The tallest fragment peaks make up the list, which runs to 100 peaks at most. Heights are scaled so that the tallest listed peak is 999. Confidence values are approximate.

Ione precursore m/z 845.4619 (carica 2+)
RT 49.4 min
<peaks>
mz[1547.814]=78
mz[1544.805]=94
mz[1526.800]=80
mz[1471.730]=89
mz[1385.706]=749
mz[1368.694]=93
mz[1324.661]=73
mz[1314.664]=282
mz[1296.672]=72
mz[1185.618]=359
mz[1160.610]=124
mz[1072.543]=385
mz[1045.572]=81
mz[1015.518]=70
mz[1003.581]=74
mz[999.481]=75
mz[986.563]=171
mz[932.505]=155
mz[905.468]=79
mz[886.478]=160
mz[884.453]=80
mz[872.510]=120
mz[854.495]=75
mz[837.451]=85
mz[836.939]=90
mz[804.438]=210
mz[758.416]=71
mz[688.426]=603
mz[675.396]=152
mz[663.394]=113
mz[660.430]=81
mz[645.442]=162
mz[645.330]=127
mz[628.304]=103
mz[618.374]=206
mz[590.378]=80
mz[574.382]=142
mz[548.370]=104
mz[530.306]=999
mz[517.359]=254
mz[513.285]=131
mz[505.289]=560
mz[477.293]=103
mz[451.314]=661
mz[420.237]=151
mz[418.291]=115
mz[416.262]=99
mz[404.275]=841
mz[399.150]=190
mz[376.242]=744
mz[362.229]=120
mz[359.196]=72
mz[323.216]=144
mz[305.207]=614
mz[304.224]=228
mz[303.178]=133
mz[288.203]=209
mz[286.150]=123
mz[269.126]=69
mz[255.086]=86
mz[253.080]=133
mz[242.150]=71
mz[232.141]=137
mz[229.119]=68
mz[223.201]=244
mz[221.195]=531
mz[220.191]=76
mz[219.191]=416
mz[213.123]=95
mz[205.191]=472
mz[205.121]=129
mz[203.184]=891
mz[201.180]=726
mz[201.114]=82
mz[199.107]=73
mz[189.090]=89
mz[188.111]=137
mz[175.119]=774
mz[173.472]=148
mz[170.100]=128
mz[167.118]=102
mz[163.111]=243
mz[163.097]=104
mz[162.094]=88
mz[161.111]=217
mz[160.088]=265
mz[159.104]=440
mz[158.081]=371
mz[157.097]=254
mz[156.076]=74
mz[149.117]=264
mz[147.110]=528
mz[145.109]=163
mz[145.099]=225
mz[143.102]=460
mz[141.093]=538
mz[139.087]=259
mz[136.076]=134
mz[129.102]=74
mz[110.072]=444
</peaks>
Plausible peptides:
  (itraq8)-AELGEQIDNLQR (confidence 90%)
Elemental formula: C64[13C]7H120N21[15N]O25
Calculated mass: 1688.9000 Da
Precursor error: +5.5 ppm
Intensity explained: 24%
Bond coverage: 11 of 11
Precursor neutral mass: 1688.909 Da
Fragment assignments: 175.12 [y1], 286.15 [y2-17], 303.18 [y2], 416.26 [y3], 477.29 [a2], 505.29 [b2], 513.29 [y4-17], 530.31 [y4], 590.38 [a3], 618.37 [b3], 628.30 [y5-17], 645.33 [y5], 675.40 [b4], 758.42 [y6], 804.44 [b5], 836.94 [precursor-17^2], 886.48 [y7], 932.51 [b6], 1015.52 [y8], 1045.57 [b7], 1072.54 [y9], 1160.61 [b8], 1185.62 [y10], 1296.67 [y11-18], 1314.66 [y11]

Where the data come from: The specimen is from Sus scrofa domesticus. Conditions of this sample: run type: fraction series; strain: Duroc x Landrace x Large White crossbred; material: longissimus dorsi skeletal muscle; multiplexed diets: control (1.31% lysine), lysine deficiency (0.83% lysine), lysine rescue, pooled reference; fraction: 10. The digest was prepared with trypsin. Precursors were fragmented using HCD; instrument: Orbitrap Fusion.